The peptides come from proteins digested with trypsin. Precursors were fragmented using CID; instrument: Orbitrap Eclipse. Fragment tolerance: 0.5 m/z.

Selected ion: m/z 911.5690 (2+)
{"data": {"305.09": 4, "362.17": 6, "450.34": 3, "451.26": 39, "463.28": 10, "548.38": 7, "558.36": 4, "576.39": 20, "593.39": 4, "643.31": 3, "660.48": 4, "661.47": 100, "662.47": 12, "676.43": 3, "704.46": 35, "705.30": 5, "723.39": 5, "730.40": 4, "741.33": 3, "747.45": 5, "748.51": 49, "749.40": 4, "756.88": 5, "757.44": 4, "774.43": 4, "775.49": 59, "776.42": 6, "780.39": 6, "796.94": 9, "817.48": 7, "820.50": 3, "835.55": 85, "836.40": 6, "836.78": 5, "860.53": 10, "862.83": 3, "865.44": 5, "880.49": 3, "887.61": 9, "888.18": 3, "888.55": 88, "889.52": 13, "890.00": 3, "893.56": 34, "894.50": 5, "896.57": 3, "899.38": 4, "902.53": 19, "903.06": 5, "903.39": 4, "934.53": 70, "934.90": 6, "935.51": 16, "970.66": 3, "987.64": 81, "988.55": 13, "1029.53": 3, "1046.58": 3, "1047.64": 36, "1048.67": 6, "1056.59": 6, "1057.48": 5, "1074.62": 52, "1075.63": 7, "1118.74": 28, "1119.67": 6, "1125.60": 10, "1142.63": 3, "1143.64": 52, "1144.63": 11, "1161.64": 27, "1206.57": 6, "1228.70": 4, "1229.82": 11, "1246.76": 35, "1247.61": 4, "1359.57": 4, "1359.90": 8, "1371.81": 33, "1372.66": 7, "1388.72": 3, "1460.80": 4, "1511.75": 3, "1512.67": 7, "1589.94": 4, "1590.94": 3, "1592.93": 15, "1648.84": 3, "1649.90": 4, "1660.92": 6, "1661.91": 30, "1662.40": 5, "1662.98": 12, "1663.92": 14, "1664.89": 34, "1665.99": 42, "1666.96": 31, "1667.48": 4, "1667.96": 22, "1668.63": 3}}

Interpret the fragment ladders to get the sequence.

Neutral mass 1821.123 Da (precursor m/z 911.5690, 2+).

Reading from the C-terminal end, the y series starts at water plus a proton (19.018):
y1 451.26: +432.24 = K(+304.21)
y3 661.47: +210.21 = a gap that fits L/I + P (order open)
y4 748.51: +87.04 = S
y5 835.55: +87.04 = S
y6 934.53: +98.98 = V
y7 1047.64: +113.11 = L/I
y8 1118.74: +71.10 = A
y9 1246.76: +128.02 = Q
y10 1359.90: +113.14 = L/I
The gap from the last y ion to the whole peptide (MH+) is 462.23, which corresponds to a gap that fits A + S, or G + T, after taking off the terminal +304.21 (order open)

Take a proton (1.007) as the start and read the b series from the N-terminus:
b1 362.17: +361.16 = G with the terminal +304.21
b2 463.28: +101.11 = T
b3 576.39: +113.11 = L/I
b4 704.46: +128.07 = Q
b5 775.49: +71.03 = A
b6 888.55: +113.06 = L/I
b7 987.64: +99.09 = V
b8 1074.62: +86.98 = S
b9 1161.64: +87.02 = S
b11 1371.81: +210.17 = a gap that fits L/I + P (order open)
MH+ - H2O - last b ion: 432.31 = K(+304.21)

That gives (tmtpro)-GTLQALVSS<gap 210.17>K(tmtpro); these steps do not settle the rest. Read L as L or I.

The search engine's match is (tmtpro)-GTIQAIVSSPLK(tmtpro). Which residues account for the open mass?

The gap of 210.17 is PL, calculated 210.137.
Calculated mass 1821.122 Da; observed 1821.123 Da.

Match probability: 0.99
Peak annotations: 661.47 = y3+, 888.55 = b6+, 835.55 = y5+, 987.64 = b7+, 934.53 = y6+, 775.49 = b5+, 1074.62 = b8+, 1143.64 = b9-H2O+, 748.51 = y4+, 451.26 = y1+, 1047.64 = y7+, 704.46 = b4+, 1246.76 = y9+, 1371.81 = b11+, 1118.74 = y8+, 1161.64 = b9+, 576.39 = b3+, 902.53 = prec-H2O++, 988.55 = b7+ isotope, 889.52 = b6+ isotope, 662.47 = y3+ isotope, 1229.82 = y9-NH3+, 463.28 = b2+, 860.53 = a6+, 1359.90 = y10+, 817.48 = y5-H2O+, 1075.63 = b8+ isotope, 1372.66 = b11+ isotope, 548.38 = a3+, 836.40 = y5+ isotope, 362.17 = b1+, 776.42 = b5+ isotope, 1119.67 = y8+ isotope, 1056.59 = b8-H2O+, 1048.67 = y7+ isotope, 1057.48 = b8-H2O+ isotope, 747.45 = a5+, 705.30 = b4+ isotope, 1228.70 = y9-H2O+, 730.40 = y4-H2O+, 558.36 = b3-H2O+, 749.40 = y4+ isotope, 1247.61 = y9+ isotope, 757.44 = b5-H2O+, 676.43 = a4+, 970.66 = b7-NH3+